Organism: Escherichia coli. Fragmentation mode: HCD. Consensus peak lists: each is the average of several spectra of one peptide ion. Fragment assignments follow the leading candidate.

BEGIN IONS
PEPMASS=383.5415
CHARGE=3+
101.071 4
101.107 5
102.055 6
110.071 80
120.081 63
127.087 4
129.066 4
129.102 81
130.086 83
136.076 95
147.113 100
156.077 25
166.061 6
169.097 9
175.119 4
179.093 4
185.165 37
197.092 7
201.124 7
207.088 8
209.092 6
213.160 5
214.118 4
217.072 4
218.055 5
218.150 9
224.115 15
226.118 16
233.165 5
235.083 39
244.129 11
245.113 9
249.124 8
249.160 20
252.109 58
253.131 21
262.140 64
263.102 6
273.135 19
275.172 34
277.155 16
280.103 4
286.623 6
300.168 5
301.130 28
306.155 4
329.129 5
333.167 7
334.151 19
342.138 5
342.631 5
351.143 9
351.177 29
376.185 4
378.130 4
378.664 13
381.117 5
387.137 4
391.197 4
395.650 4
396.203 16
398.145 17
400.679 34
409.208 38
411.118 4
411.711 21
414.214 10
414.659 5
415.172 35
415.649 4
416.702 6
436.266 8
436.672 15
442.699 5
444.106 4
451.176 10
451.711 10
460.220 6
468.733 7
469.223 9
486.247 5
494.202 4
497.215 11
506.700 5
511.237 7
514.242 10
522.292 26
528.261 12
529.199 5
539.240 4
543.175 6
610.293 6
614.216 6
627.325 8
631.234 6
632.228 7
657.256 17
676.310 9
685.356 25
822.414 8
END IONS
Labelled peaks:
  101.107 Imm-K
  110.071 Imm-H
  120.081 Imm-F
  129.102 y1-H2O
  130.086 y1-NH3
  136.076 Imm-Y
  147.113 y1
  185.165 a2
  213.160 b2
  214.118 int VN
  224.115 int NH-CO
  244.129 y2-H2O
  245.113 y2-NH3
  249.160 int YL-CO
  252.109 int NH
  262.140 y2
  263.102 int FD
  273.135 int HY-CO
  277.155 int YL
  301.130 int HY
  351.177 int VNH
  376.185 int LFD
  391.197 y3-H2O
  409.208 y3
  411.711 y6++
  414.214 int HYL
  415.172 int NHY
  460.220 y7-NH3++
  468.733 y7++
  514.242 int VNHY
  522.292 y4
  528.261 int NHYL
  610.293 b5-NH3
  627.325 b5
  685.356 y5
  822.414 y6
Possible sequences:
* LVNHYLFDK [99%]
Elemental formula: C55H81N13O14 | Source protein: Xylose isomerase (xylA, P00944) | Residues: 432-440 | Order taken from the database: L1-V2